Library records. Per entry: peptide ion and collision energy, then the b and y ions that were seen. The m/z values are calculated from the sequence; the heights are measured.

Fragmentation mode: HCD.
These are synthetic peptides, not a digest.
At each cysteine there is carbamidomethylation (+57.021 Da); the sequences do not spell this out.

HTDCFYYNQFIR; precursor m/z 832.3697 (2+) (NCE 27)
1526.673 <61>(y11)  1489.620 <6>(b11)  1425.626 <100>(y10)  1376.536 <4>(b10)  1310.599 <41>(y9)  1229.468 <5>(b9)
1150.568 <25>(y8)  1101.409 <4>(b8)  1003.500 <43>(y7)  987.367 <7>(b7)  840.436 <35>(y6)  824.303 <18>(b6)
763.840 <5>(y11++)  677.373 <20>(y5)  661.240 <13>(b5)  655.803 <4>(y9++)  615.238 <3>(b9++)  563.330 <8>(y4)
514.171 <11>(b4)  435.271 <9>(y3)  354.141 <23>(b3)  288.203 <5>(y2)  239.114 <85>(b2)  175.119 <17>(y1)

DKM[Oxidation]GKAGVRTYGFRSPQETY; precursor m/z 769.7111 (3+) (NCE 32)
1032.502 <38>(y18++)  1013.002 <5>(b18++)  958.984 <100>(y17++)  930.474 <16>(y16++)  866.426 <50>(y15++)  830.908 <22>(y14++)
802.397 <3>(y13++)  637.283 <4>(y5)  612.314 <8>(b11++)  391.165 <7>(b3)  283.129 <14>(y2)  244.129 <33>(b2)
182.081 <23>(y1)

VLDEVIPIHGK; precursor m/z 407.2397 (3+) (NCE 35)
1007.552 <3>(y9)  892.525 <2>(y8)  763.482 <6>(y7)  664.414 <19>(y6)  556.298 <3>(b5)  551.330 <100>(y5)
504.280 <1>(y9++)  457.229 <26>(b4)  454.277 <13>(y4)  341.193 <83>(y3)  332.711 <1>(y6++)  328.187 <17>(b3)
276.169 <20>(y5++)  213.160 <18>(b2)  204.134 <14>(y2)  147.113 <4>(y1)

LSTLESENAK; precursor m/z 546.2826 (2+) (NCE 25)
978.474 <37>(y9)  891.442 <80>(y8)  790.394 <54>(y7)  677.310 <100>(y6)  548.267 <46>(y5)  489.741 <13>(y9++)
461.235 <7>(y4)  446.225 <29>(y8++)  395.701 <19>(y7++)  302.171 <8>(b3)  201.123 <59>(b2)  147.113 <25>(y1)

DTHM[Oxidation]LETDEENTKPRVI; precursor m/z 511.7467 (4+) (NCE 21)
743.303 <8>(b6)  715.860 <11>(y12++)  651.338 <100>(y11++)  643.651 <2>(y16+++)  614.260 <13>(b5)  609.968 <5>(y15+++)
600.815 <36>(y10++)  543.301 <14>(y9++)  501.176 <4>(b4)  484.324 <6>(y4)  480.192 <3>(b8++)  434.561 <16>(y11+++)
422.679 <8>(b7++)  400.879 <2>(y10+++)  372.155 <31>(b6++)  354.141 <1>(b3)  307.634 <4>(b5++)  217.082 <3>(b2)
132.102 <4>(y1)

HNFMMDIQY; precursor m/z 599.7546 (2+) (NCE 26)
1017.428 <25>(b8)  889.370 <47>(b7)  776.285 <100>(b6)  669.291 <1>(y5)  661.258 <14>(b5)  538.251 <1>(y4)
530.218 <18>(b4)  509.218 <1>(b8++)  445.188 <6>(b7++)  423.224 <1>(y3)  399.178 <4>(b3)  388.646 <9>(b6++)
331.133 <2>(b5++)  310.140 <15>(y2)  265.613 <1>(b4++)  252.109 <4>(b2)  182.081 <25>(y1)

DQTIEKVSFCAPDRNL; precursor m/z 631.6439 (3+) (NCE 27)
1178.562 <5>(y10)  1079.494 <12>(y9)  992.462 <11>(y8)  881.415 <7>(b15++)  845.393 <21>(y7)  825.419 <64>(y14++)
814.430 <5>(b7)  774.896 <23>(y13++)  718.354 <26>(y12++)  685.363 <28>(y6)  653.832 <9>(y11++)  614.326 <100>(y5)
517.273 <28>(y4)  402.246 <8>(y3)  345.140 <15>(b3)  307.666 <26>(y5++)  244.093 <49>(b2)  132.102 <18>(y1)

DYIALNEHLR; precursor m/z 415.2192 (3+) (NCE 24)
852.469 <18>(y7)  781.432 <28>(y6)  668.347 <52>(y5)  564.812 <1>(y9++)  554.305 <15>(y4)  483.280 <65>(y8++)
463.219 <1>(b4)  426.738 <100>(y7++)  425.262 <14>(y3)  392.182 <3>(b3)  391.219 <44>(y6++)  334.677 <18>(y5++)
288.203 <7>(y2)  279.098 <32>(b2)  277.656 <1>(y4++)  175.119 <9>(y1)

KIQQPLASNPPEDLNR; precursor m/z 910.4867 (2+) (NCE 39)
1450.729 <11>(y13)  1322.670 <100>(y12)  1225.617 <7>(y11)  1112.533 <27>(y10)  1041.496 <32>(y9)  954.464 <15>(y8)
840.421 <86>(y7)  743.368 <13>(y6)  517.273 <18>(y4)  402.246 <72>(y3)  370.245 <11>(b3)  175.119 <25>(y1)

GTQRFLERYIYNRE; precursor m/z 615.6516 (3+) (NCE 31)
857.415 <52>(y6)  849.447 <9>(b13++)  832.431 <37>(b7)  779.910 <11>(y11++)  771.397 <69>(b12++)  714.375 <33>(b11++)
703.389 <16>(b6)  701.859 <49>(y10++)  694.352 <35>(y5)  632.844 <41>(b10++)  628.325 <24>(y9++)  590.305 <49>(b5)
581.268 <83>(y4)  576.301 <16>(b9++)  571.783 <19>(y8++)  507.262 <100>(y7++)  494.770 <80>(b8++)  443.236 <16>(b4)
418.204 <16>(y3)  304.162 <8>(y2)  287.135 <18>(b3)  159.076 <19>(b2)  148.060 <48>(y1)

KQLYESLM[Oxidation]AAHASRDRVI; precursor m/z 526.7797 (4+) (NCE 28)
867.933 <5>(y15++)  862.467 <10>(b7)  816.469 <2>(y7)  786.402 <8>(y14++)  749.383 <25>(b6)  721.880 <15>(y13++)
678.364 <11>(y12++)  662.351 <10>(b5)  659.339 <3>(y17+++)  644.821 <1>(b11++)  621.822 <100>(y11++)  616.653 <5>(y16+++)
578.958 <7>(y15+++)  573.282 <2>(b15+++)  548.305 <86>(y10++)  533.308 <10>(b4)  524.603 <4>(y14+++)  512.786 <29>(y9++)
505.255 <7>(b8++)  481.589 <10>(y13+++)  477.267 <20>(y8++)  452.579 <13>(y12+++)  431.737 <2>(b7++)  414.884 <20>(y11+++)
408.738 <9>(y7++)  387.271 <3>(y3)  375.195 <4>(b6++)  373.219 <1>(y6++)  370.245 <6>(b3)  365.872 <4>(y10+++)
342.193 <1>(y9+++)  331.679 <2>(b5++)  318.514 <2>(y8+++)  257.161 <3>(b2)  220.138 <4>(y5+++)  132.102 <6>(y1)

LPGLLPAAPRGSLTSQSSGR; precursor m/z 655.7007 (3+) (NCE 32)
979.480 <1>(y10)  926.505 <9>(y19++)  877.979 <23>(y18++)  849.468 <5>(y17++)  792.926 <20>(y16++)  736.384 <100>(y15++)
722.343 <1>(y7)  687.858 <3>(y14++)  652.339 <2>(y13++)  616.821 <2>(y12++)  534.263 <1>(y5)  494.334 <4>(b5)
406.204 <1>(y4)  381.250 <15>(b4)  268.166 <22>(b3)  211.144 <3>(b2)  175.119 <1>(y1)